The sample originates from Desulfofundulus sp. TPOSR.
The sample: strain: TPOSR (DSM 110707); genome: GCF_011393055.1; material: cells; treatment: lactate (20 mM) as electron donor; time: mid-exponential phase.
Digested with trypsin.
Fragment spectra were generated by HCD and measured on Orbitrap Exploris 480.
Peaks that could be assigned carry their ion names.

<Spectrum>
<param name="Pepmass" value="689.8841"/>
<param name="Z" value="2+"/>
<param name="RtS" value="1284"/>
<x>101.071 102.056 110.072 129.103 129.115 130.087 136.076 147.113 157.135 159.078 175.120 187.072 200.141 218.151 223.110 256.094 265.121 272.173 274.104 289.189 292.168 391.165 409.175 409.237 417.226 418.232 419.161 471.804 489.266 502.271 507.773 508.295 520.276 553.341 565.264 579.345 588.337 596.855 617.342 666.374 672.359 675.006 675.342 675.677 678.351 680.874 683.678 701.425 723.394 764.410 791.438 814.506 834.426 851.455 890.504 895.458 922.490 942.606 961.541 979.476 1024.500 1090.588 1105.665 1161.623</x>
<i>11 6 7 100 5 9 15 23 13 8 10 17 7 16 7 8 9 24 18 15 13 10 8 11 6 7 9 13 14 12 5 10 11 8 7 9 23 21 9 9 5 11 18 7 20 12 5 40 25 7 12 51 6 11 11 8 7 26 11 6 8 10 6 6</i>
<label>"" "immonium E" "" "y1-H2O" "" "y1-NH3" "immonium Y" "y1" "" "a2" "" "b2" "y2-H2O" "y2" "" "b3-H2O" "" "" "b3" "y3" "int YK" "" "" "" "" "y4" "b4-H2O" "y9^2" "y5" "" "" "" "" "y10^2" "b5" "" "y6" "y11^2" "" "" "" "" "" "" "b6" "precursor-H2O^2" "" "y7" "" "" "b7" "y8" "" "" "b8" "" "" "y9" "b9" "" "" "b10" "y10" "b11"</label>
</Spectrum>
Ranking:
1) GESYKIIVAEAAK [firm]
Modified residues: none
Elemental formula: C62H103N15O20
Share of listed intensity explained: 65%
Cleavages seen: 11 of 12
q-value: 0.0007
Neutral mass: 1377.754 Da
Specificity: one end was not made by the enzyme
Order not shown by the fragments: G1-E2